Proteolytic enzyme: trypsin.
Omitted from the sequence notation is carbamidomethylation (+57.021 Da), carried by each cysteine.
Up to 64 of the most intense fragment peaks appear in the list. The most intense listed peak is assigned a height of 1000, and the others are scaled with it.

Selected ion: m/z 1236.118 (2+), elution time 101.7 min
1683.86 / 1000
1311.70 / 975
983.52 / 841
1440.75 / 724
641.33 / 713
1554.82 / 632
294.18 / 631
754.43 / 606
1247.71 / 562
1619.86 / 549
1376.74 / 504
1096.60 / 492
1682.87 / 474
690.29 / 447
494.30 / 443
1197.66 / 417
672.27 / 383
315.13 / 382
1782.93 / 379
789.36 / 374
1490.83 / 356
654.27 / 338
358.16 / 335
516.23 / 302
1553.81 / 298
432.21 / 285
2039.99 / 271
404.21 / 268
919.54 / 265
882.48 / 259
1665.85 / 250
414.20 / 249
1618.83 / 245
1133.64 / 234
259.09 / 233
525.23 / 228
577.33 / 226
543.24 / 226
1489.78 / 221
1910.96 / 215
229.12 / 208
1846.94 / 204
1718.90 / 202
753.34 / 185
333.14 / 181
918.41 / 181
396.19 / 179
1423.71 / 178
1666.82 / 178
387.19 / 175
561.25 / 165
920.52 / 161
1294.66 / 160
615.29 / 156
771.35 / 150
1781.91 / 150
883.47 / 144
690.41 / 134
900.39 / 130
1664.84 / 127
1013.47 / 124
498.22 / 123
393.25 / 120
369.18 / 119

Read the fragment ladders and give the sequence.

Charge 2+ and m/z 1236.118 put the neutral mass of the precursor at 2470.221 Da.

Take water plus a proton (19.018) as the start and read the y series from the C-terminus:
y2 294.18: +275.16 = a gap that may be F + K (this step gives no order)
y3 393.25: +99.07 = V
y4 494.30: +101.05 = T
y5 641.33: +147.03 = M(+15.99)
y6 754.43: +113.10 = L/I
y7 882.48: +128.05 = Q
y8 983.52: +101.04 = T
y9 1096.60: +113.08 = L/I
y10 1197.66: +101.06 = T
y11 1311.70: +114.04 = N
y12 1440.75: +129.05 = E
y14 1682.87: +242.12 = a gap that may be E + L/I, or K + N, or N + Q (this step gives no order)
Spacing between the final y ion and MH+: 788.36 = an open gap

b ladder from the N-terminus, baseline proton = 1.007:
b? 333.14: +332.13 = an open gap
b? 432.21: +99.07 = V
b? 561.25: +129.04 = E
b? 690.29: +129.04 = E
b? 789.36: +99.07 = V
b? 918.41: +129.05 = E

From b 918.41, y 1440.75 and the neutral mass: 113.08 = L/I

The steps fix [332.13]VEEVELENTLTQLM[+15.9949]TV[275.16], where a mass stands for residues that they leave open. Leu and Ile weigh the same, so both are written L.

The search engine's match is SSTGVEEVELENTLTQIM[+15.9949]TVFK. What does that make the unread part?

332.13 = SSTG (calculated 332.133)
275.16 = FK (calculated 275.163)
The peptide's calculated mass is 2470.215 Da.

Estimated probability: 99%
What each peak is: 229.12 is int. VE | 259.09 is int. EE | 294.18 is y2 | 315.13 is b4-H2O | 333.14 is b4 | 358.16 is int. VEE | 387.19 is int. TGVE | 393.25 is y3 | 404.21 is a5 | 414.20 is b5-H2O | 432.21 is b5 | 494.30 is y4 | 543.24 is b6-H2O | 561.25 is b6 | 577.33 is y5-CH4SO | 641.33 is y5 | 672.27 is b7-H2O | 690.29 is b7 | 754.43 is y6 | 771.35 is b8-H2O | 789.36 is b8 | 882.48 is y7 | 900.39 is b9-H2O | 918.41 is b9 | 983.52 is y8 | 1013.47 is b10-H2O | 1096.60 is y9 | 1197.66 is y10 | 1247.71 is y11-CH4SO | 1294.66 is y11-NH3 | 1311.70 is y11 | 1376.74 is y12-CH4SO | 1423.71 is y12-NH3 | 1440.75 is y12 | 1553.81 is y13 | 1664.84 is y14-H2O | 1665.85 is y14-NH3 | 1682.87 is y14 | 1781.91 is y15 | 1910.96 is y16 | 2039.99 is y17